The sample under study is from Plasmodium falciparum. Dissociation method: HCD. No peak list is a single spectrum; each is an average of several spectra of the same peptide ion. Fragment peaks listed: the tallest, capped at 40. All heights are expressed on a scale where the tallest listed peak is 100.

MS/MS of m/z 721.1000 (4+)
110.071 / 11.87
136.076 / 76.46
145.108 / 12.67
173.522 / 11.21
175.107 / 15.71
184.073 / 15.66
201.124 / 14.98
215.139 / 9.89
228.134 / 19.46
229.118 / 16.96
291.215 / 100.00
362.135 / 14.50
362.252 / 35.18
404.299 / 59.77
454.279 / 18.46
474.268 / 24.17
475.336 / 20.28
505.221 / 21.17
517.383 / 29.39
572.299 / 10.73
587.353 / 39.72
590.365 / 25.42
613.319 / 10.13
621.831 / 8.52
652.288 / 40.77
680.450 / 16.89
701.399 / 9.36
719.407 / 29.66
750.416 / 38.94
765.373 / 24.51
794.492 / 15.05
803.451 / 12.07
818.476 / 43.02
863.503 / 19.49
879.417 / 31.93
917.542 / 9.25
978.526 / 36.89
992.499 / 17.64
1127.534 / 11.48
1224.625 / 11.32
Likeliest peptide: (+144.10)-AC(+57.02)EFLNLC(+57.02)NMNNMSMLNYLLK(+144.10) (prob. 99%)
Modifications: an iTRAQ 4-plex tag on the N-terminus, carbamidomethylation on C2, carbamidomethylation on C8 and an iTRAQ 4-plex tag on K21
Chemical formula: C118[13C]6H201N31[15N]2O35S5
Theoretical neutral mass: 2880.3708 Da
Intensity explained: 47%
Bond coverage: 10 of 20
Residues whose order the peaks leave open: A1-E3, C8-L16
Ion assignments: 136.076: imm. Y | 145.108: intact tag | 228.134: internal LN | 291.215: y(1) | 404.299: y(2) | 505.221: b(3) | 517.383: y(3) | 652.288: b(4) | 680.450: y(4) | 765.373: b(5) | 794.492: y(5) | 879.417: b(6) | 992.499: b(7)